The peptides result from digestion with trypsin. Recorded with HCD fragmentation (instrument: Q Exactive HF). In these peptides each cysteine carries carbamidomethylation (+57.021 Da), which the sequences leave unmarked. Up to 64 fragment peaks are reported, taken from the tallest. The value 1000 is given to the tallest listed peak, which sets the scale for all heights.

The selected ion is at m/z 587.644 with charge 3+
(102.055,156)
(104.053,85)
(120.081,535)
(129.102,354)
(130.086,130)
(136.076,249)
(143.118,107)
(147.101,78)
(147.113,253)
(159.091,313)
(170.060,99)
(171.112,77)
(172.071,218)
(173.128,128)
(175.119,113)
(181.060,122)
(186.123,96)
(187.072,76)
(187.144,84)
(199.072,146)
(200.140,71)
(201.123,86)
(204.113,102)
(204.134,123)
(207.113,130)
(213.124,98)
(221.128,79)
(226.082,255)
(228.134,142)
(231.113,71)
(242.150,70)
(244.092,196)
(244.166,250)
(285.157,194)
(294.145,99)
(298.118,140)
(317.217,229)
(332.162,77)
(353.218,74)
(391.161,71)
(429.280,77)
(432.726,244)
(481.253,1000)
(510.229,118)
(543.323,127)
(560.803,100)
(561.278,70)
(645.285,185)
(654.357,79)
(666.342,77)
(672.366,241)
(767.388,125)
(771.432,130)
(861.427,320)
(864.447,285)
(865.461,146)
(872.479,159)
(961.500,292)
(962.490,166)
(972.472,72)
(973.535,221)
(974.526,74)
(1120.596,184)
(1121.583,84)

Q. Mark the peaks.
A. y1 = 147.113; y2 = 244.166; y4 = 429.280; y5 = 543.323; y6 = 672.366; y7 = 771.432; y8 = 872.479; y9 = 973.535; y10 = 1120.596; y10++ = 560.803; b2 = 244.092; y1-H2O = 129.102; y1-NH3 = 130.086; y6-H2O = 654.357; b2-H2O = 226.082; b5-H2O = 510.229; b9-H2O = 972.472; a1 = 102.055; internal-LNG = 285.157; imm. F = 120.081

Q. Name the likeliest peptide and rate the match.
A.
  ENLNGIFTTVENGKPK (0.99)

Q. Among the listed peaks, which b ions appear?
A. b2.

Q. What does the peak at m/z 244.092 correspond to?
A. At m/z 244.092: b2, corresponding to the first 2 residues (EN), charge 1+.

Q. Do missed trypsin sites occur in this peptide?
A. No missed cleavages.

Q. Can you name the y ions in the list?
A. y1, y2, y4, y5, y6, y7, y8, y9 and y10.